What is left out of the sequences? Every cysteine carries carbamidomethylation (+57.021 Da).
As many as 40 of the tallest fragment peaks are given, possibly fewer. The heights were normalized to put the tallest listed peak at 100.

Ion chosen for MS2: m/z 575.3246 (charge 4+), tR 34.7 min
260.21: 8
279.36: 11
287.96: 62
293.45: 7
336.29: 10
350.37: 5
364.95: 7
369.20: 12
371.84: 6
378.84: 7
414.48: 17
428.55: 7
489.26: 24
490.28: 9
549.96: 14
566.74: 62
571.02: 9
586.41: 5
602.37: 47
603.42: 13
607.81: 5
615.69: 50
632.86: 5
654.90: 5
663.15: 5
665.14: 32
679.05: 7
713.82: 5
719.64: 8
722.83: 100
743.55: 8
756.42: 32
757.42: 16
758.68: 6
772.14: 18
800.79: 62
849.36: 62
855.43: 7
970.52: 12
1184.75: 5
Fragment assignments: y2 +LK = 260.21, y9 2+ = 549.96, y10 2+ +M = 615.69, y11 2+ +V = 665.14, y12 2+ +D = 722.83, y14 2+ +GV = 800.79, y15 2+ +P = 849.36, y15 3+ = 566.74, b4 = 489.26, b5 +I = 602.37, b6 2+ +P = 350.37, b8 +GV = 855.43, b8 2+ = 428.55, b9 +D = 970.52, b7 or y6 = 756.42, y13 2+ or b14 2+ = 772.14, precursor-H2O 4+ = 571.02, b4 iso1 = 490.28, b5 iso1 = 603.42
Assignment: AFRNIPGVDVMNVERLNLLK, probability 99%
Chemical formula: C102H172N30O28S | Error: +0.6 ppm | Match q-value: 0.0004 | Taxon: Caenorhabditis elegans

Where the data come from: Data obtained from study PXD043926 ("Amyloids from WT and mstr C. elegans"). Sample origin: Caenorhabditis elegans. Recorded for this sample: strain: N2; genotype: wild type; material: whole worms; time: young adult; extract: amyloid enrichment (water-recovered, NaCl-precipitated insoluble fraction). Proteins were proteolysed with trypsin. MS/MS on Orbitrap Fusion Lumos, fragmentation by HCD. MS2 resolution: low (0.5 m/z tolerance).